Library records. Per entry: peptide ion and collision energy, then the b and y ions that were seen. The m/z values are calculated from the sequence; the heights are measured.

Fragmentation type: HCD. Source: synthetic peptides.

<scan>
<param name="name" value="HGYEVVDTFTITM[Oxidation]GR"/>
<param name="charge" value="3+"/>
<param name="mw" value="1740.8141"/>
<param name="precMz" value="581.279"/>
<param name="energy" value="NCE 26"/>
<x>1149.521 1057.498 1048.473 942.471 901.405 841.424 800.357 694.355 685.330 682.330 593.308 586.262 575.264 524.740 487.194 480.223 471.739 451.206 421.215 400.682 379.176 358.151 347.681 343.169 297.157 293.635 240.615 232.140 195.088 190.092 175.119</x>
<RelativeIntensity>0.081 0.084 0.105 0.065 0.386 0.212 0.432 1.000 0.406 0.028 0.562 0.614 0.452 0.017 0.144 0.917 0.011 0.150 0.078 0.049 0.152 0.028 0.062 0.095 0.079 0.011 0.032 0.104 0.055 0.010 0.026</RelativeIntensity>
<label>"b10" "y9" "b9" "y8" "b8" "y7" "b7" "y6" "b6" "b12^2" "y5" "b5" "b10^2" "b9^2" "b4" "y4" "y8^2" "b8^2" "y7^2" "b7^2" "y3" "b3" "y6^2" "b6^2" "y5^2" "b5^2" "y4^2" "y2" "b2" "y3^2" "y1"</label>
</scan>

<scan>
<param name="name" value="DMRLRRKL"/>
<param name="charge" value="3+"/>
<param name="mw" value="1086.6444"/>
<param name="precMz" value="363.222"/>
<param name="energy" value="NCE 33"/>
<x>416.298 414.735 343.245 286.703 260.197 132.102</x>
<RelativeIntensity>0.202 1.000 0.432 0.266 0.262 0.360</RelativeIntensity>
<label>"y3" "b6^2" "y5^2" "y4^2" "y2" "y1"</label>
</scan>

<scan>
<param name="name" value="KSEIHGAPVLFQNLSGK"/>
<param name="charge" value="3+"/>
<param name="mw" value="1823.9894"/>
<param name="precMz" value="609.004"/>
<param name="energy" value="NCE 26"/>
<x>1102.625 919.500 906.504 848.954 793.420 723.378 684.375 646.352 595.320 590.330 551.816 518.293 516.795 460.253 410.719 397.214 362.193 326.674 298.164 291.166 204.134 147.113</x>
<RelativeIntensity>0.355 0.238 0.780 0.259 0.905 0.728 0.126 0.435 0.094 0.292 0.911 0.172 0.526 1.000 0.362 0.121 0.525 0.116 0.120 0.111 0.083 0.164</RelativeIntensity>
<label>"y10" "b9" "y8" "y16^2" "y7" "b7" "y13^2" "y6" "b5" "b11^2" "y10^2" "y5" "b10^2" "b9^2" "b8^2" "y7^2" "b7^2" "b6^2" "b5^2" "y3" "y2" "y1"</label>
</scan>